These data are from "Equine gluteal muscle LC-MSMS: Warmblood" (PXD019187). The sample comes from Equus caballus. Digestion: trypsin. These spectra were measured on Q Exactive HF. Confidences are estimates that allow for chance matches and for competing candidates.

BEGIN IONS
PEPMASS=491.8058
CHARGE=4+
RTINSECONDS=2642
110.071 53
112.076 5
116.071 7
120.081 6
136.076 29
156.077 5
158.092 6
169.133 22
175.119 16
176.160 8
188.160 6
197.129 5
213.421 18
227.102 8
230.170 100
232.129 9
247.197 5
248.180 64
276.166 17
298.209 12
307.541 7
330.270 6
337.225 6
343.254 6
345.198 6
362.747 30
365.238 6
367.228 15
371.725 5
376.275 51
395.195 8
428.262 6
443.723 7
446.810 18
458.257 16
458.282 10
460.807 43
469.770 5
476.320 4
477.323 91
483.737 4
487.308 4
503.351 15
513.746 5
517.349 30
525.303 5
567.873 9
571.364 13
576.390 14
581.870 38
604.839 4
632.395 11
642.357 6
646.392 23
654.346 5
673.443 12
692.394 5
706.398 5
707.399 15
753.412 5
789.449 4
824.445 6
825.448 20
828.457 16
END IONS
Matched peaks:
  376.28 y(1) +K(tmt)
  477.32 y(2) +T
  576.39 y(3) +V
  673.44 y(4) +P
  337.23 y(4) 2+
  367.23 b(1) +(tmt)-H
  362.75 b(2) 2+ +K(tmt)
  460.81 b(4) 2+ +PV
  307.54 b(4) 3+
  517.35 b(5) 2+ +L
  581.87 b(6) 2+ +E
  646.39 b(7) 2+ +E
  487.31 precursor-H2O 4+
  169.13 PV-CO internal
  197.13 PV internal
  227.10 EP internal
  110.07 immonium H
  230.17 whole tag
Top candidate: (tmt)-HK(tmt)PVLEEPVTK(tmt)
Confidence: 99%
Mods: a TMT 6/10/11-plex tag on the N-terminus, a TMT 6/10/11-plex tag on K2 and a TMT 6/10/11-plex tag on K11; Precursor mass error: -6.8 ppm; Share of listed intensity explained: 54%; Backbone bonds with an ion: 9 of 10; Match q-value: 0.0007; Residues whose order the peaks leave open: P3-V4